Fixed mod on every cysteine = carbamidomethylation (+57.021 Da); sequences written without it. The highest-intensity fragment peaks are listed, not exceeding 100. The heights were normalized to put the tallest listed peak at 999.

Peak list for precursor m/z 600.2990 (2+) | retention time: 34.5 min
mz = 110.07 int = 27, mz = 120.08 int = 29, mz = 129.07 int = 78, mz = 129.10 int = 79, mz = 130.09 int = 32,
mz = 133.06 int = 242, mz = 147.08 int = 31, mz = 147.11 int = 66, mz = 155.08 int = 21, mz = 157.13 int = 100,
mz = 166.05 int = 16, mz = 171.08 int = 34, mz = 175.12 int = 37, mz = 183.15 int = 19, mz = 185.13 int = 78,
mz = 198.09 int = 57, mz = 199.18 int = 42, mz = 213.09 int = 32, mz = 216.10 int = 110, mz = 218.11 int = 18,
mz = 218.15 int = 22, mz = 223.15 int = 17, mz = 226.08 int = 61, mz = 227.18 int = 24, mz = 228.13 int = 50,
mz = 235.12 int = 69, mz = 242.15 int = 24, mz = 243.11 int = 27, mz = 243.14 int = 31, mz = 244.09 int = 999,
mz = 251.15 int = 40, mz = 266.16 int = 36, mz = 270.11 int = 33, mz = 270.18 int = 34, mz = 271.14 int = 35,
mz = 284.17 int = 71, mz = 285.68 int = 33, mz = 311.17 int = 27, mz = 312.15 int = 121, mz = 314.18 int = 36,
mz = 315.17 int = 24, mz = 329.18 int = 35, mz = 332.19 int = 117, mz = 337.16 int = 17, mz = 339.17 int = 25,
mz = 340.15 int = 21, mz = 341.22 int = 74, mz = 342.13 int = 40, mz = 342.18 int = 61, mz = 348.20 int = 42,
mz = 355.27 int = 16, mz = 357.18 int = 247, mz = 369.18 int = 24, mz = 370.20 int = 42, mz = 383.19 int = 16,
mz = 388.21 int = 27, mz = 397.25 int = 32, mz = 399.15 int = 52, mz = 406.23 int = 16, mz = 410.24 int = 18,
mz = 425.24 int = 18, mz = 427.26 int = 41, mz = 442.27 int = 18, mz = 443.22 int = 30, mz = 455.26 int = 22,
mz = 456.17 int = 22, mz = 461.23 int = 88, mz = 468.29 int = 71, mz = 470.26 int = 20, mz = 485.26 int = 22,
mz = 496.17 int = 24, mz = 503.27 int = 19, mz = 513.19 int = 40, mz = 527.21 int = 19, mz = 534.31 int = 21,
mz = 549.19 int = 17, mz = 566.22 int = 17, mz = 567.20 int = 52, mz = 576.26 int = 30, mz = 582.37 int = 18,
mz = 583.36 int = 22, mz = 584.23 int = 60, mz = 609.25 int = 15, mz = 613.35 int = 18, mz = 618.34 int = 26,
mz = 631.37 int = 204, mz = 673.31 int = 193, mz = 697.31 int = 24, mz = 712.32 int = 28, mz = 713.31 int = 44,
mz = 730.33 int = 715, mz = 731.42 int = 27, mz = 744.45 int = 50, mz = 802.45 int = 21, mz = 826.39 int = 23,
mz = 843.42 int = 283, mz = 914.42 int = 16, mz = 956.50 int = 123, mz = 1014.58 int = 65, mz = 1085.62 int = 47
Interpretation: N(deam)QLLGPDENAK
Probability correct: 0.70
Close rivals: NQ(deam)LLGPDENAK (0.25)
Source protein: Tyrosine-protein phosphatase non-receptor type 6 (PTPN6, P29350)
Taxon: Homo sapiens
Ions assigned (first sequence): 129.10 is y1-H2O, 130.09 is y1-NH3, 147.11 is y1, 155.08 is internal GP, 199.18 is internal LL-CO, 213.09 is internal PD, 216.10 is a2, 218.15 is y2, 226.08 is b2-H2O, 227.18 is internal LL, 242.15 is internal QL, 244.09 is b2, 270.11 is internal GPD, 314.18 is y3-H2O, 315.17 is y3-NH3, 329.18 is a3, 332.19 is y3, 337.16 is y6++, 339.17 is b3-H2O, 340.15 is b3-NH3, 342.13 is internal PDE, 357.18 is b3, 383.19 is internal LGPD, 399.15 is internal GPDE, 442.27 is a4, 443.22 is y4-H2O, 456.17 is internal PDEN, 461.23 is y4, 470.26 is b4, 527.21 is internal PDENA, 576.26 is y5, 673.31 is y6, 712.32 is y7-H2O, 713.31 is y7-NH3, 730.33 is y7, 826.39 is y8-NH3, 843.42 is y8, 956.50 is y9

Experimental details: Biological source: Homo sapiens. Recorded for this sample: clinical group: histologically normal; time: adult; material: CD8+ T cells; extract: basic reversed-phase peptide fractionation; method: basic reversed-phase fractionation, LTQ Orbitrap Elite; fraction: 16. Cleavage enzyme: trypsin. Fragmentation = HCD.